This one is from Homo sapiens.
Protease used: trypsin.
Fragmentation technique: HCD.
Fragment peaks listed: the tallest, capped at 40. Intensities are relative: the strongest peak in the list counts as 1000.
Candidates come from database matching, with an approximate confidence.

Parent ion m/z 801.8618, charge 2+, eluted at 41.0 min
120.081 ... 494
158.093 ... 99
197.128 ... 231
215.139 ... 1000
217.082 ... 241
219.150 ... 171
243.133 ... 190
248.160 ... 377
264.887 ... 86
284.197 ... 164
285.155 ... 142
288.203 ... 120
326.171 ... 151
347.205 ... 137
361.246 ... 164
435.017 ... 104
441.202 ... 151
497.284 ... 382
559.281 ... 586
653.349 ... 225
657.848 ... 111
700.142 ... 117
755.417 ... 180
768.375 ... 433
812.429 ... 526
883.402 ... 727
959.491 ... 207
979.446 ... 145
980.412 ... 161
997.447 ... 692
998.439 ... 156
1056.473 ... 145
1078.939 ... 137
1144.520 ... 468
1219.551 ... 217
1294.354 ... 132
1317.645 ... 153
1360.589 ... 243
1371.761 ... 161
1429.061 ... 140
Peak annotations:
- y2, 248.160
- y3, 361.246
- y5, 653.349
- y6, 768.375
- y7, 883.402
- y8, 997.447
- y9, 1144.520
- y11, 1360.589
- b2, 243.133
- y8-NH3, 980.412
- b3-H2O, 326.171
- b4-H2O, 441.202
- a2, 215.139
- int. TD, 217.082
- F immonium, 120.081
Potential peptides:
1. EITDFNN[Deamidated]DYEITK	0.98
Molecular formula: C70H103N15O28 | Theoretical neutral mass: 1601.7097 Da | Share of listed intensity explained: 55% | Backbone bonds with an ion: 8 of 12 | Source protein: Coiled-coil domain-containing protein 172 (CCDC172, P0C7W6) | Taxon: Homo sapiens | Observed mass: 1601.709 Da | Order taken from the database: E1-I2, T3-D4, Y9-E10, T12-K13